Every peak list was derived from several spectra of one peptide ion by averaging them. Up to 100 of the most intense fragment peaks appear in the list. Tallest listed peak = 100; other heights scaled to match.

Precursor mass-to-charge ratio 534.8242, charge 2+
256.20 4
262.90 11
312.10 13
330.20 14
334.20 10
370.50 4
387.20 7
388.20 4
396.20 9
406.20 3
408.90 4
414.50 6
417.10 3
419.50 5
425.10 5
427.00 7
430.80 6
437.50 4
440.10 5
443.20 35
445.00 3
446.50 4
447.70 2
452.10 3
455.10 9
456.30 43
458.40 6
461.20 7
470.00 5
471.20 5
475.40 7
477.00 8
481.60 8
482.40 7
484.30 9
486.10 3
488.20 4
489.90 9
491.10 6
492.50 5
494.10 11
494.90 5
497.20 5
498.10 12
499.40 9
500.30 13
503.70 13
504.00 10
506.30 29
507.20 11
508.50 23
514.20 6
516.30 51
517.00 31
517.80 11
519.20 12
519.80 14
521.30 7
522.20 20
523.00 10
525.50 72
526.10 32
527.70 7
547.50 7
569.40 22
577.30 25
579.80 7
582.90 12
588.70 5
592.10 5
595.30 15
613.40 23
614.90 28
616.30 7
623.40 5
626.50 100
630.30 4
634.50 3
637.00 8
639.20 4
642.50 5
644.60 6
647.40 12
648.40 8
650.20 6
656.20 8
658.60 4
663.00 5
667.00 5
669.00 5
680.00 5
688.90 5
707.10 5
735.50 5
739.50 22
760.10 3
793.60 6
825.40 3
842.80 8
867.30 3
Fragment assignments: 456.30 (y4), 569.40 (y5 +L), 626.50 (y6 +G), 739.50 (y7 +L), 330.20 (b3 +DTL), 443.20 (b4 +L), 500.30 (b5 +G), 613.40 (b6 +L), 312.10 (b3-H2O), 595.30 (b6-H2O), 525.50 (precursor-H2O++)
Matches: {"DTLLGLPLAR": "secure"}
Modified residues: none
Molecular formula: C48H85N13O14
Monoisotopic mass: 1067.6339 Da
Intensity explained: 33%
Protein: Probable sterol O-acyltransferase 1 (are1, Q10269)
Position in protein: 125-134
Taxon: Schizosaccharomyces pombe
Residues the ladder does not order: D1-L3, P7-R10

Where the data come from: Biological source: Schizosaccharomyces pombe. Peptide fragmentation: CID. Fragment m/z values are accurate only to about 0.5.